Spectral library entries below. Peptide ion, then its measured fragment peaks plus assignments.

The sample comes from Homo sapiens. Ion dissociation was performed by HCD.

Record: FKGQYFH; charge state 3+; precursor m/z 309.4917
mass 110.073 h 25 ion H immonium
mass 120.082 h 100 ion F immonium
mass 129.067 h 2
mass 129.104 h 26
mass 136.077 h 14 ion Y immonium
mass 156.078 h 60 ion y1
mass 169.063 h 2
mass 169.099 h 2
mass 186.089 h 6 ion internal-GQ
mass 186.125 h 3 ion internal-KG
mass 195.115 h 1
mass 196.967 h 2
mass 203.152 h 3
mass 208.620 h 3
mass 213.994 h 13
mass 217.134 h 2
mass 230.014 h 9
mass 231.151 h 2
mass 232.006 h 8
mass 236.649 h 1
mass 242.001 h 5
mass 247.110 h 4
mass 256.005 h 3
mass 257.141 h 2
mass 259.146 h 2 ion b2-17
mass 266.980 h 47
mass 269.163 h 2
mass 272.024 h 2
mass 274.016 h 2
mass 276.174 h 3 ion b2
mass 284.012 h 21
mass 285.137 h 10 ion y2-18
mass 286.189 h 2
mass 290.153 h 4
mass 291.041 h 2
mass 297.158 h 2
mass 303.148 h 22 ion y2
mass 303.816 h 3 ion prec-17^3
mass 314.185 h 2 ion internal-KGQ
mass 325.152 h 2
mass 332.126 h 2
mass 333.193 h 2 ion b3
mass 342.180 h 2
mass 349.154 h 3 ion internal-GQY
mass 373.173 h 11
mass 377.189 h 3 ion b6-18^2
mass 381.686 h 20 ion y6-17^2
mass 390.199 h 12 ion y6^2
mass 415.199 h 1
mass 432.229 h 4
mass 451.201 h 2
mass 460.219 h 2
mass 466.212 h 7 ion y3
mass 562.263 h 2
mass 577.246 h 9 ion y4-17
mass 579.289 h 2
mass 590.260 h 1
mass 607.292 h 2 ion b5-17
mass 608.288 h 1
mass 616.259 h 2
mass 624.323 h 2 ion b5
mass 625.310 h 1
mass 634.268 h 13 ion y5-17
mass 651.295 h 10 ion y5
Posterior probability: 0.99

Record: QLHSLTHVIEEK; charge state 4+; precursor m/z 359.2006
mass 110.072 h 100 ion H immonium
mass 129.103 h 61 ion y1-18
mass 130.087 h 44 ion y1-17
mass 136.076 h 20
mass 147.113 h 56 ion y1
mass 167.106 h 10
mass 173.129 h 16
mass 185.166 h 12
mass 197.129 h 11
mass 224.619 h 12 ion b4-18^2
mass 239.115 h 11 ion internal-TH
mass 240.136 h 12
mass 246.142 h 12
mass 254.815 h 15
mass 258.146 h 46 ion y2-18
mass 267.656 h 18
mass 276.156 h 40 ion y2
mass 284.010 h 25
mass 310.177 h 49
mass 315.155 h 10
mass 334.189 h 11
mass 338.183 h 16 ion internal-LHS
mass 350.443 h 9
mass 350.694 h 14
mass 354.698 h 10 ion prec-18^4
mass 354.946 h 13 ion prec-17^4
mass 362.183 h 23 ion b3-17
mass 364.694 h 11
mass 368.212 h 9
mass 368.707 h 10 ion y6-18^2
mass 373.205 h 13
mass 373.702 h 15
mass 377.217 h 18
mass 377.709 h 25 ion y6^2
mass 382.209 h 16
mass 386.217 h 11
mass 386.710 h 46
mass 387.184 h 42
mass 391.213 h 28
mass 391.706 h 23
mass 398.216 h 20 ion y10^3
mass 400.215 h 13 ion b7-18^2
mass 400.708 h 59 ion b7-17^2
mass 405.199 h 24 ion y3
mass 425.204 h 18
mass 428.234 h 26 ion y7^2
mass 436.244 h 15
mass 449.215 h 18 ion b4-17
mass 450.245 h 33 ion b8-17^2
mass 472.922 h 22
mass 506.782 h 10 ion b9-17^2
mass 518.285 h 43 ion y4
mass 528.292 h 13 ion y9^2
mass 531.322 h 10
mass 536.237 h 27
mass 554.249 h 26
mass 562.304 h 10 ion b5-17
mass 571.308 h 10 ion b10-17^2
mass 617.353 h 30 ion y5
mass 645.338 h 33
mass 663.351 h 15 ion b6-17
mass 782.405 h 13
mass 800.412 h 19 ion b7-17
mass 801.404 h 12
Posterior probability: 0.99

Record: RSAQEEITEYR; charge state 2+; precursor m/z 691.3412
mass 112.086 h 4 ion R-17 immonium
mass 115.086 h 5
mass 129.102 h 8
mass 131.081 h 3 ion internal-SA-28
mass 136.076 h 16 ion Y immonium
mass 140.082 h 3
mass 147.112 h 3
mass 157.108 h 12 ion y1-18
mass 158.092 h 11 ion y1-17
mass 159.076 h 3 ion internal-SA
mass 175.119 h 44 ion y1
mass 185.092 h 4
mass 199.119 h 5
mass 206.093 h 4
mass 227.114 h 4 ion b2-17
mass 231.097 h 4 ion internal-TE
mass 321.156 h 23 ion y2-17
mass 338.182 h 100 ion y2
mass 351.163 h 3 ion b6^2
mass 426.210 h 3 ion b4-17
mass 432.188 h 3
mass 443.235 h 4 ion b4
mass 449.226 h 4 ion b8-18^2
mass 458.229 h 4 ion b8^2
mass 467.225 h 3 ion y3
mass 544.284 h 3 ion a5
mass 555.253 h 3 ion b5-17
mass 568.272 h 4 ion y4
mass 572.278 h 11 ion b5
mass 660.815 h 5
mass 669.327 h 11
mass 673.327 h 8 ion a6
mass 673.821 h 5
mass 674.320 h 7
mass 674.812 h 4
mass 676.333 h 4
mass 681.356 h 12 ion y5
mass 682.330 h 13 ion prec-18^2
mass 682.826 h 86 ion prec-17^2
mass 684.295 h 7 ion b6-17
mass 701.321 h 23 ion b6
mass 786.413 h 4 ion a7
mass 797.375 h 3 ion b7-17
mass 810.398 h 11 ion y6
mass 814.405 h 13 ion b7
mass 871.429 h 3
mass 887.456 h 5 ion a8
mass 897.442 h 4 ion b8-18
mass 898.434 h 3 ion b8-17
mass 915.451 h 8 ion b8
mass 939.440 h 8 ion y7
mass 999.477 h 4
mass 1000.475 h 6
mass 1016.501 h 22 ion a9
mass 1026.482 h 3 ion b9-18
mass 1027.470 h 12 ion b9-17
mass 1044.495 h 51 ion b9
mass 1067.499 h 5 ion y8
mass 1138.537 h 12 ion y9
mass 1179.564 h 10 ion a10
mass 1190.532 h 3 ion b10-17
mass 1207.554 h 11 ion b10
mass 1225.571 h 25 ion y10
mass 1322.621 h 7
Posterior probability: 0.99

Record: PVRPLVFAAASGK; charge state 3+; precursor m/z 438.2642
mass 115.087 h 5 ion internal-AA-28
mass 120.081 h 100 ion F immonium
mass 129.103 h 23 ion y1-18
mass 130.087 h 10 ion y1-17
mass 136.076 h 5
mass 143.082 h 8 ion internal-AA
mass 143.118 h 3
mass 147.113 h 20 ion y1
mass 169.134 h 45 ion a2
mass 183.150 h 4 ion internal-PL-28
mass 186.124 h 9 ion y2-18
mass 191.118 h 14 ion internal-FA-28
mass 197.129 h 5 ion b2
mass 204.135 h 30 ion y2
mass 211.145 h 5 ion internal-PL
mass 214.119 h 3 ion internal-AAA
mass 217.138 h 17
mass 219.113 h 13 ion internal-FA
mass 225.645 h 7 ion b4^2
mass 239.151 h 5
mass 240.098 h 8
mass 260.197 h 4
mass 268.190 h 43
mass 269.125 h 4
mass 273.156 h 6 ion y3-18
mass 282.187 h 25 ion b5^2
mass 290.151 h 9 ion internal-FAA
mass 291.167 h 49 ion y3
mass 300.156 h 4
mass 301.151 h 5 ion internal-AAAS
mass 317.724 h 14
mass 326.179 h 7 ion y7^2
mass 331.234 h 6
mass 331.723 h 15 ion b6^2
mass 336.206 h 3 ion b3-17
mass 344.194 h 7 ion y4-18
mass 353.230 h 21 ion b3
mass 362.204 h 35 ion y4
mass 371.194 h 8
mass 391.258 h 5
mass 405.258 h 9 ion b7^2
mass 415.231 h 4 ion y5-18
mass 433.241 h 66 ion y5
mass 440.774 h 8 ion b8^2
mass 466.313 h 4 ion internal-VRPL
mass 486.267 h 3 ion y6-18
mass 504.278 h 68 ion y6
mass 535.373 h 29 ion a5
mass 558.829 h 7 ion y11^2
mass 563.368 h 91 ion b5
mass 599.362 h 3 ion y12-18^2
mass 608.365 h 14 ion y12^2
mass 630.383 h 35
mass 634.441 h 47 ion a6
mass 651.347 h 42 ion y7
mass 662.436 h 93 ion b6
mass 750.412 h 3 ion y8
mass 761.426 h 15
mass 763.422 h 3
mass 781.506 h 12 ion a7
mass 809.506 h 24 ion b7
mass 852.542 h 3 ion a8
mass 880.540 h 7 ion b8
mass 925.555 h 3
Posterior probability: 0.99

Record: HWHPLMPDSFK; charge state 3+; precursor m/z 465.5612
mass 104.053 h 12 ion M immonium
mass 110.071 h 26 ion H immonium
mass 120.081 h 82 ion F immonium
mass 127.086 h 39
mass 129.102 h 21 ion y1-18
mass 130.064 h 6
mass 130.086 h 13 ion y1-17
mass 132.081 h 7
mass 147.113 h 18 ion y1
mass 151.137 h 5
mass 159.076 h 17
mass 159.091 h 11 ion W immonium
mass 169.133 h 10
mass 175.118 h 7
mass 183.149 h 22
mass 185.165 h 16
mass 187.070 h 7
mass 187.086 h 15
mass 197.128 h 5
mass 200.139 h 9
mass 201.123 h 5
mass 211.144 h 17
mass 213.087 h 8
mass 217.107 h 9
mass 219.149 h 28
mass 231.108 h 9 ion b3^2
mass 247.145 h 8
mass 258.160 h 26
mass 279.632 h 10 ion b4^2
mass 282.106 h 6 ion internal-PDS-18
mass 286.154 h 15
mass 294.179 h 6 ion y2
mass 297.150 h 7 ion y5^2
mass 300.118 h 12 ion internal-PDS
mass 302.114 h 6
mass 314.135 h 21
mass 322.176 h 74
mass 324.145 h 23 ion b2
mass 336.173 h 18 ion b5^2
mass 343.229 h 6
mass 353.696 h 5
mass 381.213 h 13 ion y3
mass 401.181 h 11
mass 408.204 h 14
mass 432.256 h 16
mass 443.193 h 41 ion b3-18
mass 461.203 h 32 ion b3
mass 489.334 h 15
mass 498.324 h 7
mass 503.263 h 7
mass 531.324 h 23
mass 593.291 h 30 ion y5
mass 597.311 h 6
mass 597.391 h 5
mass 646.351 h 100
mass 671.341 h 7 ion b5
mass 685.453 h 8
mass 706.393 h 12
mass 718.411 h 11
mass 724.332 h 16 ion y6
mass 744.457 h 7
mass 802.378 h 6 ion b6
mass 832.429 h 25
mass 837.418 h 6 ion y7
Posterior probability: 0.99